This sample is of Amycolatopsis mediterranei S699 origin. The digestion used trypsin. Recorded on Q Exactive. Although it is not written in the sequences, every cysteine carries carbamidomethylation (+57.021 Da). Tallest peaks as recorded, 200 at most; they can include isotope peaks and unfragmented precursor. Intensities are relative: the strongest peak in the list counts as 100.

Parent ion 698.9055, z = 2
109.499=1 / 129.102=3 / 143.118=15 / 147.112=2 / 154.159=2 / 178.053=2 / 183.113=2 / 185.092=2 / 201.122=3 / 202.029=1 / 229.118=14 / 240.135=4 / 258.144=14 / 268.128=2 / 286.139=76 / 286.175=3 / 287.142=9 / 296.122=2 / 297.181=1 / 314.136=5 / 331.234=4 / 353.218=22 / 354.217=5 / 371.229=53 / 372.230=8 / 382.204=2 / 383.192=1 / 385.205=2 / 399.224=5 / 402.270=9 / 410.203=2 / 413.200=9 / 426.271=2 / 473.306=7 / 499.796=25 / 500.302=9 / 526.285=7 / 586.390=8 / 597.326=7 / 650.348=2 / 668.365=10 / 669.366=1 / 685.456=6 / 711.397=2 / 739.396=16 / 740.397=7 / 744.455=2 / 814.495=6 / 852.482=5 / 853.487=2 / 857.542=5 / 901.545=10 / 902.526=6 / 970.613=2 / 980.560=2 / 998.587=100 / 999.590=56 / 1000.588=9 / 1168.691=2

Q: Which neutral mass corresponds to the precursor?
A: By the relation M = (m/z − 1.00728) × 2, M is 1395.796 Da.

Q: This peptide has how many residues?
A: 14 residues long.

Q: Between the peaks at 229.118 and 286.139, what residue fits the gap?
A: The gap is 57.021, which matches glycine (G), residue mass 57.021.

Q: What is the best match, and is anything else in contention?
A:
1. LDGIPSEVLAAALK - confident

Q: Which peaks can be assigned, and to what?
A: 129.102 -> y1-H2O, 147.112 -> y1, 185.092 -> int. PS, 201.122 -> a2, 229.118 -> b2, 258.144 -> a3, 268.128 -> b3-H2O, 286.139 -> b3, 287.142 -> b3 13C, 296.122 -> int. PSE-H2O, 314.136 -> int. PSE, 331.234 -> y3, 371.229 -> a4, 372.230 -> a4 13C, 383.192 -> int. DGIP, 399.224 -> b4, 402.270 -> y4, 413.200 -> int. PSEV, 473.306 -> y5, 499.796 -> y10++, 500.302 -> y10++ 13C, 526.285 -> int. PSEVL, 586.390 -> y6, 597.326 -> int. PSEVLA, 685.456 -> y7, 814.495 -> y8, 998.587 -> y10, 999.590 -> y10 13C, 1000.588 -> y10 13C2, 1168.691 -> y12